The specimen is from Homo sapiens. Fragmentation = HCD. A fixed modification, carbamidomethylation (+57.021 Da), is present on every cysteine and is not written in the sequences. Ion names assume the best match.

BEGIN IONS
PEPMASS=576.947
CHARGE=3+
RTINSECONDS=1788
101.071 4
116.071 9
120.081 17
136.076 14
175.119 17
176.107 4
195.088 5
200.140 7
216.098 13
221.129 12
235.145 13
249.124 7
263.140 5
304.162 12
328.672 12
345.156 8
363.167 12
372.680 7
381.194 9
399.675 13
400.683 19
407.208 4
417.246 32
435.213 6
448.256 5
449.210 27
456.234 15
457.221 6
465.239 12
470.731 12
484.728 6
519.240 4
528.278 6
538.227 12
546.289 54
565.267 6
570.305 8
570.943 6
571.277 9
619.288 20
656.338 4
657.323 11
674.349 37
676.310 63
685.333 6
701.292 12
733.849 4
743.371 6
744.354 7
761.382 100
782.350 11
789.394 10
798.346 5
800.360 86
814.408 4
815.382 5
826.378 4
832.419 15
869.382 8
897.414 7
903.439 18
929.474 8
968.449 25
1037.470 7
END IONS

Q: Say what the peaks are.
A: 101.071 = imm. Q; 136.076 = imm. Y; 175.119 = y1; 195.088 = int(GH); 216.098 = int(SQ); 235.145 = a2; 263.140 = b2; 304.162 = y2; 328.672 = y5-H2O^2; 372.680 = y6-NH3^2; 381.194 = y6^2; 400.683 = b7^2; 417.246 = y3; 449.210 = b8^2; 456.234 = y8-H2O^2; 457.221 = b4; 465.239 = y8^2; 484.728 = b9^2; 519.240 = b10-H2O^2; 528.278 = y4-H2O; 546.289 = y4; 570.305 = b5; 570.943 = parent-H2O^3; 571.277 = parent-H2O^3 13C; 656.338 = y5-H2O; 657.323 = y5-NH3; 674.349 = y5; 685.333 = b6; 733.849 = y13^2; 743.371 = y6-H2O; 744.354 = y6-NH3; 761.382 = y6; 782.350 = b7-H2O; 800.360 = b7; 814.408 = y7-H2O; 815.382 = y14^2; 832.419 = y7; 897.414 = b8; 929.474 = y8; 968.449 = b9; 1037.470 = b10-H2O

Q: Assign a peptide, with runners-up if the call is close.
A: VYGHLDDPASQEIER, 99%

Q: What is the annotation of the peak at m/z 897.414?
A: Ion: b8. m/z: 897.414. Corresponds to the first 8 residues (VYGHLDDP), charge 1+.

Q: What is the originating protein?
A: Aconitate hydratase, mitochondrial (ACO2, Q99798), residues 70 to 84.

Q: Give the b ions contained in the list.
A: b2, b4, b5, b6, b7, b8 and b9.

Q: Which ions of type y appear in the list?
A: y1, y2, y3, y4, y5, y6, y7, y8, y13 and y14.